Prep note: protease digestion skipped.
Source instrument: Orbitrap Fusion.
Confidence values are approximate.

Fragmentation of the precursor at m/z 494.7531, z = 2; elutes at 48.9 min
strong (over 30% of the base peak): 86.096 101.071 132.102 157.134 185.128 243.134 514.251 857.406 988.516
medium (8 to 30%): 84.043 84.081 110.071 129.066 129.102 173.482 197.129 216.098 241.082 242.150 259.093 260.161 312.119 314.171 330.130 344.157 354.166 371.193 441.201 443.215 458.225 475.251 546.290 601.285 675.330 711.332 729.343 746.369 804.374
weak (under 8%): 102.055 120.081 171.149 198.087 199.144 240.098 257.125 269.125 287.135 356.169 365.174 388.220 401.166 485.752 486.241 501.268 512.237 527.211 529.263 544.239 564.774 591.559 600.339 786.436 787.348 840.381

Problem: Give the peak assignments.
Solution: 132.102 [y1], 260.161 [y2], 388.220 [y3], 475.251 [y4], 546.290 [y5], 675.330 [y6], 804.374 [y7], 185.128 [b2], 314.171 [b3], 443.215 [b4], 514.251 [b5], 601.285 [b6], 729.343 [b7], 857.406 [b8], 242.150 [y2-H2O], 243.134 [y2-NH3], 371.193 [y3-NH3], 458.225 [y4-NH3], 529.263 [y5-NH3], 787.348 [y7-NH3], 711.332 [b7-H2O], 840.381 [b8-NH3], 157.134 [a2], 486.241 [precursor-NH3(2+)], 198.087 [int. SQ-H2O], 216.098 [int. SQ], 241.082 [int. EE-H2O], 257.125 [int. QQ], 259.093 [int. EE], 269.125 [int. ASQ-H2O], 287.135 [int. ASQ], 312.119 [int. EEA-H2O], 330.130 [int. EEA], 344.157 [int. SQQ], 86.096 [imm. L/I], 101.071 [imm. Q], 102.055 [imm. E]

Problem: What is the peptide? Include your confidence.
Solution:
1) ALEEASQQL - 99%

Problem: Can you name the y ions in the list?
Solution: y1, y2, y3, y4, y5, y6 and y7.

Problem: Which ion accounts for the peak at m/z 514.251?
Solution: m/z: 514.251 | Ion: b5 | Description: the first 5 residues (ALEEA), charge 1+